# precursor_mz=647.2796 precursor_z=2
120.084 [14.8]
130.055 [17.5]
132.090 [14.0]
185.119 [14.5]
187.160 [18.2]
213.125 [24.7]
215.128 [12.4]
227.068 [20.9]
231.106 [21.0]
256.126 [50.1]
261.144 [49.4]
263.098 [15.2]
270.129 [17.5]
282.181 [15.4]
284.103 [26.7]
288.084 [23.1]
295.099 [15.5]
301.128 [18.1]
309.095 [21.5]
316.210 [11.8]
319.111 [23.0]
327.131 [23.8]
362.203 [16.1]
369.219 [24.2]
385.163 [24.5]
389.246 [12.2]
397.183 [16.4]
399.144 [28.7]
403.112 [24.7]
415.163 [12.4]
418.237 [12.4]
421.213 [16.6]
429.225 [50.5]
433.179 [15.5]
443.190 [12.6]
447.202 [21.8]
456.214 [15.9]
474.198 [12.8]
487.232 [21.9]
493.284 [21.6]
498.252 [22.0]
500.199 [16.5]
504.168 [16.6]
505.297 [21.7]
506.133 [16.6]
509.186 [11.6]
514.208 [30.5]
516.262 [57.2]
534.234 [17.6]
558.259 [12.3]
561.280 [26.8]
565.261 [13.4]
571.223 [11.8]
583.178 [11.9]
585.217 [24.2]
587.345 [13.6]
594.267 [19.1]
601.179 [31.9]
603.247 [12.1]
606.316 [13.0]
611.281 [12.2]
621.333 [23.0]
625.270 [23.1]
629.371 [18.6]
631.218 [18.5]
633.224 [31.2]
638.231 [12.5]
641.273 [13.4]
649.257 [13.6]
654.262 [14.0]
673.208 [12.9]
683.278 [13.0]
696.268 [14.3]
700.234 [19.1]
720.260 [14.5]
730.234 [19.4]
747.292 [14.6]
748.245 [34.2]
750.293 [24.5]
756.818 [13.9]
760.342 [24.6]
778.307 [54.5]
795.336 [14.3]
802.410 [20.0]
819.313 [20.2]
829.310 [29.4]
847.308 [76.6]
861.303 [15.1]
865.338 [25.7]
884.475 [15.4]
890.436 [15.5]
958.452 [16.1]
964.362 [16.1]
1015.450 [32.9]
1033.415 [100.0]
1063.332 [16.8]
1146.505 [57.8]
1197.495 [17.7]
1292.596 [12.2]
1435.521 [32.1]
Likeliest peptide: EDGDDFVSPALE (prob. 0.90)
Mods: none | Elemental formula: C55H80N12O24 | Error: +2.9 ppm | Matched intensity: 31% | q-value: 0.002 | Protein's organism: Homo sapiens | Precursor neutral mass: 1292.545 Da
Identified fragments: 130.055 (y1-H2O); 227.068 (b2-H2O); 256.126 (internal SPA); 261.144 (y2); 282.181 (internal PAL); 288.084 (internal DGD); 369.219 (internal SPAL); 403.112 (internal DGDD); 429.225 (y4); 498.252 (y5-H2O); 516.262 (y5); 750.293 (a7); 778.307 (b7); 847.308 (b8-H2O); 865.338 (b8); 1033.415 (b10); 1146.505 (b11)

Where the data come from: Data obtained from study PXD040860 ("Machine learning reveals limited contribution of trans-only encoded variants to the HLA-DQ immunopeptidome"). This one is from Homo sapiens. Sample conditions: run type: fraction series; strain: IHW09031; material: HLA-homozygous B lymphoblastoid cells; medium: RPMI with 15% fetal bovine serum and sodium pyruvate; extract: HLA-DQ-bound peptides (SPVL3 antibody affinity eluate); fraction: RP-HPLC fraction 21. Peptides analyzed as is, no protease digest. Measurements were performed with TripleTOF 5600 as the instrument.